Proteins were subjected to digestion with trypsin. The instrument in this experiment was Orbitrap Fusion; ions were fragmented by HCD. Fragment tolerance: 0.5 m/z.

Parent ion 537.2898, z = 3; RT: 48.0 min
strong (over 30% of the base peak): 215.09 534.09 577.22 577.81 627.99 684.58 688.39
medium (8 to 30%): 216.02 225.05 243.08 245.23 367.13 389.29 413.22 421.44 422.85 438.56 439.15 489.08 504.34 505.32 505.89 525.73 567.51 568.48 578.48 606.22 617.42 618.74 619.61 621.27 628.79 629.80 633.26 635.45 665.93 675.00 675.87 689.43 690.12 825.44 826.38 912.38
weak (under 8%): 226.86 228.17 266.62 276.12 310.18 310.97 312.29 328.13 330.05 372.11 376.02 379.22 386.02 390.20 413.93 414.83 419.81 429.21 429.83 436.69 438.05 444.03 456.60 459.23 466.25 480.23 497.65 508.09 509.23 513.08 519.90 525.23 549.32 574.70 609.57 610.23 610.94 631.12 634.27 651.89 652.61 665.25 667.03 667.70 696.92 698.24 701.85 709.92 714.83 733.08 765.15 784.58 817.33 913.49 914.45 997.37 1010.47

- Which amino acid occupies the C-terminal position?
  R, arginine.

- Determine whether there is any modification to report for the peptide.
  No, nothing to report.

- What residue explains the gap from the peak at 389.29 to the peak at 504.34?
  Peak-to-peak difference 115.05; matches aspartate (D), residue mass 115.03.

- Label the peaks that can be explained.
    389.29 y3 +ITR
  504.34 y4 +D
  617.42 y5 +I
  688.39 y6 +A
  825.44 y7 +H
  413.22 y7 2+
  912.38 y8 +S
  505.32 y9 2+ +P
  534.09 y10 2+ +G
  577.22 y11 2+ +S
  627.99 y12 2+ +T
  684.58 y13 2+ +L
  243.08 b2 +EL
  225.05 b2-H2O
  215.09 a2
  390.20 y3 13C
  689.43 y6 13C
  826.38 y7 13C
  913.49 y8 13C

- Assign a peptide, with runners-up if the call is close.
  ELLTSGPSHAIDITR, probability 0.99

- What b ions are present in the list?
  b2.